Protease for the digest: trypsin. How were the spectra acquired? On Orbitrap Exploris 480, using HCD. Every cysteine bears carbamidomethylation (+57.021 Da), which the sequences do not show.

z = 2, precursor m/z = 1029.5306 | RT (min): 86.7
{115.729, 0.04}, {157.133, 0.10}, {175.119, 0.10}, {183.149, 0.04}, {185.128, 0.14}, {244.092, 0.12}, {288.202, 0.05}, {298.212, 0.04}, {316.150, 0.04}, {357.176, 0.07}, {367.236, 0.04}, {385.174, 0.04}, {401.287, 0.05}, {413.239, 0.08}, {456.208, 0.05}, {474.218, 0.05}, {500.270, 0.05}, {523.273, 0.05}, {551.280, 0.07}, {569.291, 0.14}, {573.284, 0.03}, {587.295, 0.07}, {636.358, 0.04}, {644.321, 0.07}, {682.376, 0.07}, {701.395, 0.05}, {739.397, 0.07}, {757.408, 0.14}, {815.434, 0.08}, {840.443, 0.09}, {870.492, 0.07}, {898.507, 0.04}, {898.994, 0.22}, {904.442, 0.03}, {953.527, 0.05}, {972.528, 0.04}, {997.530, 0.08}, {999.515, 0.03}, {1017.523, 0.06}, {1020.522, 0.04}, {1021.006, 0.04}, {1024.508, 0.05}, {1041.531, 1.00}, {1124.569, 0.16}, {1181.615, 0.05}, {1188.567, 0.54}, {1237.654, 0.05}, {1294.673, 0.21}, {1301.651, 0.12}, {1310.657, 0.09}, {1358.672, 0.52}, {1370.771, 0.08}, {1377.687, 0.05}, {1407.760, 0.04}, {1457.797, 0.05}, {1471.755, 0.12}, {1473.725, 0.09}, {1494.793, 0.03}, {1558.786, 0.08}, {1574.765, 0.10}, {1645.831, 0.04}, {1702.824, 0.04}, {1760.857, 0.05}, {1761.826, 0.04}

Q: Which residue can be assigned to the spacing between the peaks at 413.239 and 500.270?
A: For a gap of 87.031, the match is serine (S), with residue mass 87.032.

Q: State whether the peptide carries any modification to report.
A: Yes, report oxidation on M10.

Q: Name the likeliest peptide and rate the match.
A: AIIDSSLGIM(ox)PENNGEIIR
ID confidence: confident, 99%

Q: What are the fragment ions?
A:
m/z 1041.531: y9
m/z 1188.567: y10
m/z 1358.672: y12
m/z 1294.673: y12-CH4SO
m/z 1124.569: y10-CH4SO
m/z 185.128: b2
m/z 757.408: b8
m/z 569.291: b6-H2O
m/z 1301.651: y11
m/z 1471.755: y13
m/z 244.092: int. EN
m/z 157.133: a2
m/z 175.119: y1
m/z 997.530: precursor-CH4SO^2
m/z 815.434: y7
m/z 413.239: b4
m/z 1558.786: y14
m/z 870.492: b9
m/z 739.397: b8-H2O
m/z 682.376: b7-H2O
m/z 1017.523: b10
m/z 1237.654: y11-CH4SO
m/z 1760.857: y16
m/z 401.287: y3
m/z 701.395: y6
m/z 288.202: y2
m/z 500.270: b5
m/z 953.527: b10-CH4SO
m/z 1024.508: y9-NH3
m/z 298.212: b3
m/z 1407.760: y13-CH4SO
m/z 1020.522: precursor-H2O^2
m/z 1645.831: y15
m/z 316.150: int. IDS
m/z 999.515: b10-H2O
m/z 1494.793: y14-CH4SO

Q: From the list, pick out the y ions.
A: y1, y2, y3, y6, y7, y9, y10, y11, y12, y13, y14, y15 and y16.